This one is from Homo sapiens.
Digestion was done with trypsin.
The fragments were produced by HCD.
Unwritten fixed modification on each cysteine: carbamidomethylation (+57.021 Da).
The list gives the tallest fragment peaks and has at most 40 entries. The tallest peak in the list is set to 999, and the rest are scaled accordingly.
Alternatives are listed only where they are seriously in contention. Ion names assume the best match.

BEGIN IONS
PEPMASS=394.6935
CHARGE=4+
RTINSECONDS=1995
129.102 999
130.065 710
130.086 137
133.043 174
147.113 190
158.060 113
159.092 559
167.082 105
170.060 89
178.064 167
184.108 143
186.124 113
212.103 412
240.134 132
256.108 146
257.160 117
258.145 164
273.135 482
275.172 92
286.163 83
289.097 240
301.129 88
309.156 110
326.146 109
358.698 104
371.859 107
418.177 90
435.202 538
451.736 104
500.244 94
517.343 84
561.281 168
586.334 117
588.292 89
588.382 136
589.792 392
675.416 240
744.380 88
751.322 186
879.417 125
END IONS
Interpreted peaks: 129.10 (y1-H2O), 130.09 (y1-NH3), 133.04 (immonium C(cam)), 147.11 (y1), 159.09 (immonium W), 184.11 (a2), 212.10 (b2), 257.16 (y2-H2O), 258.15 (y2-NH3), 275.17 (y2), 301.13 (internal-WGG), 418.18 (y3-NH3), 435.20 (y3), 561.28 (y10 2+), 589.79 (y11 2+), 751.32 (y6), 879.42 (y7)
Putative peptide: PNWGGGKKCGVCQK, 0.99
Molecular formula: C66H106N22O19S2
Monoisotopic mass: 1574.7446 Da
Backbone bonds with an ion: 8 of 13
Protein match: Cysteine and glycine-rich protein 1 (CSRP1, P21291)
Organism: Homo sapiens
Measured neutral mass: 1574.745 Da
Stretches of unproven order: P1-N2, G5-K7, C9-V11